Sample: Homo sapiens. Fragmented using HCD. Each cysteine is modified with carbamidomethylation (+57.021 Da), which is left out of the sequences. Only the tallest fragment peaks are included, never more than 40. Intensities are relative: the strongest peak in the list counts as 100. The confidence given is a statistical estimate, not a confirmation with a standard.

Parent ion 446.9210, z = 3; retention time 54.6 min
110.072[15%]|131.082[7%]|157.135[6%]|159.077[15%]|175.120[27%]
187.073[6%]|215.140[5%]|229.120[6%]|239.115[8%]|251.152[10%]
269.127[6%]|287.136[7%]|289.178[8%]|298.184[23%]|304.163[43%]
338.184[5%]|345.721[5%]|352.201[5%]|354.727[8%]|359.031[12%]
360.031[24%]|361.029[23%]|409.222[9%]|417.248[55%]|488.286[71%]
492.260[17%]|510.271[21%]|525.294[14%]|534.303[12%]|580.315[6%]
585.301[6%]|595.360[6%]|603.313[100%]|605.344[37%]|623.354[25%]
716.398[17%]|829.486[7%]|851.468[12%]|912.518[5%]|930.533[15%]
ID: ASIHTLLDALER (prob. 99%)
Modified residues: none | Intensity explained: 83% | Bond coverage: 10 of 11 | Protein's organism: Homo sapiens | Neutral mass: 1337.741 Da
Identified fragments:
* 110.07 = imm. H
* 131.08 = a(2)
* 159.08 = b(2)
* 175.12 = y(1)
* 187.07 = int(DA)
* 215.14 = int(TL)
* 229.12 = int(LD)
* 239.12 = int(HT)
* 251.15 = int(IH)
* 287.14 = y(2)-NH3
* 304.16 = y(2)
* 338.18 = int(SIH)
* 352.20 = int(IHT)
* 409.22 = b(4)
* 417.25 = y(3)
* 488.29 = y(4)
* 492.26 = b(5)-H2O
* 510.27 = b(5)
* 525.29 = y(9)-H2O²⁺
* 534.30 = y(9)²⁺
* 585.30 = y(5)-H2O
* 595.36 = a(6)
* 603.31 = y(5)
* 605.34 = b(6)-H2O
* 623.35 = b(6)
* 716.40 = y(6)
* 829.49 = y(7)
* 851.47 = b(8)
* 912.52 = y(8)-H2O
* 930.53 = y(8)